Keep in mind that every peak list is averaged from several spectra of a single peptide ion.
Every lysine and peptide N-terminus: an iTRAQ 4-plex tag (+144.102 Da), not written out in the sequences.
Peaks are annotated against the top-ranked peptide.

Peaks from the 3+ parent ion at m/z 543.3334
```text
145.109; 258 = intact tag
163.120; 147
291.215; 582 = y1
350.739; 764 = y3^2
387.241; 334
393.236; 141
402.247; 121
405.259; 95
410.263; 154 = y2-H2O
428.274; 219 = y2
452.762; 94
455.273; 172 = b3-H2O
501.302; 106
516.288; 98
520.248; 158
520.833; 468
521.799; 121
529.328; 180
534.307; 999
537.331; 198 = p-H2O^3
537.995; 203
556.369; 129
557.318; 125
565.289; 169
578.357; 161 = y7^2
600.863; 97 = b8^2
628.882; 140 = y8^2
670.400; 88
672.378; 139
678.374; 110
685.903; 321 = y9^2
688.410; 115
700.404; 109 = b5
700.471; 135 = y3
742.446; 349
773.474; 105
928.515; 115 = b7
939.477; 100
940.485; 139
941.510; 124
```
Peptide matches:
1. INTLNIDKHK [secure, 99%]
Molecular formula: C64[13C]9H126N19[15N]3O19
Calculated monoisotopic mass: 1626.9783 Da
Share of listed intensity explained: 41%
Bond coverage: 7 of 9
Order not fixed by the main ion series: L4-N5, I6-D7

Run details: Sample from Plasmodium falciparum. The fragments were produced by HCD.